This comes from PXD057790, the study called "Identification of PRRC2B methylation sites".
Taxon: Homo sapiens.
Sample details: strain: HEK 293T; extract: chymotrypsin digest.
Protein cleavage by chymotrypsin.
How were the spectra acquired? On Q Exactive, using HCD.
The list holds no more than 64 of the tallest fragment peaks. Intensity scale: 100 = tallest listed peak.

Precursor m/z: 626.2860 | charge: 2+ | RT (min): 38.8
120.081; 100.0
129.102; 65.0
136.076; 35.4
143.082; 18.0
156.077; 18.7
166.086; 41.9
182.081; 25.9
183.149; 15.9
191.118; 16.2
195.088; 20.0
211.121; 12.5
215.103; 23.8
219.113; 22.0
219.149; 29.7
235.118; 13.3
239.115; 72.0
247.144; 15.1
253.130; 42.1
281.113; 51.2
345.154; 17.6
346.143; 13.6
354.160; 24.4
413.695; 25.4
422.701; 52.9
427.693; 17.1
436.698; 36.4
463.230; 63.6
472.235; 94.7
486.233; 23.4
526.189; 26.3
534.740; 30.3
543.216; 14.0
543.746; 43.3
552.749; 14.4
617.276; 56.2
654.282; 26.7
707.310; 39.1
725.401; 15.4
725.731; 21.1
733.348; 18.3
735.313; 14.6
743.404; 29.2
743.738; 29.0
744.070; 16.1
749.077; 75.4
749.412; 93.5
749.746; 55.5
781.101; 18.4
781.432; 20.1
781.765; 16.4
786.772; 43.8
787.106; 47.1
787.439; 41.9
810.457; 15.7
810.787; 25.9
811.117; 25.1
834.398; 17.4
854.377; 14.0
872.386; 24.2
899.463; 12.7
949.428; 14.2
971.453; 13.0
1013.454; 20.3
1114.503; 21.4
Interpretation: HTDGDKAFVDF, confident
Monoisotopic mass: 1250.5568 Da | Error: +0.5 ppm | Cleavages seen: 7 of 10 | Protein's organism: Homo sapiens | Residues the ladder does not order: D3-D5, A7-F8
Labelled peaks:
120.081,F immonium
239.115,b2
617.276,p-H2O^2
281.113,y2
543.746,b10^2
166.086,y1
707.310,b7-H2O
436.698,b8^2
534.740,b10-H2O^2
654.282,b6
526.189,b5
354.160,b7-H2O^2
872.386,b8
486.233,b9^2
1114.503,y10
1013.454,y9
427.693,b8-H2O^2
854.377,b8-H2O
971.453,b9
211.121,a2